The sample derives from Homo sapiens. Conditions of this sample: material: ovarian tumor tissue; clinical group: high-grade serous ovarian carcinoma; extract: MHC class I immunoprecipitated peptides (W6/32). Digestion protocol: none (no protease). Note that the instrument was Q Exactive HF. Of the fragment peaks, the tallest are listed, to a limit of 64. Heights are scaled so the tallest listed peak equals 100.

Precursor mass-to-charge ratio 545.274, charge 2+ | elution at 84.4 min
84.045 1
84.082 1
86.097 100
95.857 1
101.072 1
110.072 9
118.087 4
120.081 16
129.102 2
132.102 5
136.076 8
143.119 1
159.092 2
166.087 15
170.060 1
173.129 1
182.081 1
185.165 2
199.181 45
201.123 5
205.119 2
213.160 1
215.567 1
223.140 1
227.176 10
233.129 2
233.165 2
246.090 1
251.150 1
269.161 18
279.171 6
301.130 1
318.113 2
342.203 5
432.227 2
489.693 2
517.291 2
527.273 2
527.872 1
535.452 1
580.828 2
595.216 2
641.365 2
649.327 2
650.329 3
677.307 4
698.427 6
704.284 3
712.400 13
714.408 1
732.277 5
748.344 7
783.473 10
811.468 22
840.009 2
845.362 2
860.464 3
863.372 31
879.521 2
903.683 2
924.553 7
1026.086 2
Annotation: 86.097 (imm L/I) | 110.072 (imm H) | 132.102 (y(1)) | 136.076 (imm Y) | 199.181 (a(2)) | 227.176 (b(2)) | 246.090 (int(MN)) | 251.150 (y(2)-H2O) | 269.161 (y(2)) | 301.130 (int(YH)) | 318.113 (int(DAM)) | 342.203 (b(3)) | 432.227 (y(3)) | 677.307 (y(5)) | 748.344 (y(6)) | 845.362 (y(7)-H2O) | 863.372 (y(7))
Best candidate: LLDAMNYHL
Reliability: 0.99
PTMs: none
Elemental formula: C49H76N12O14S
Theoretical neutral mass: 1088.5325 Da
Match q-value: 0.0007
Protein: Kelch-like protein 14 (KLHL14, Q9P2G3)
Species: Homo sapiens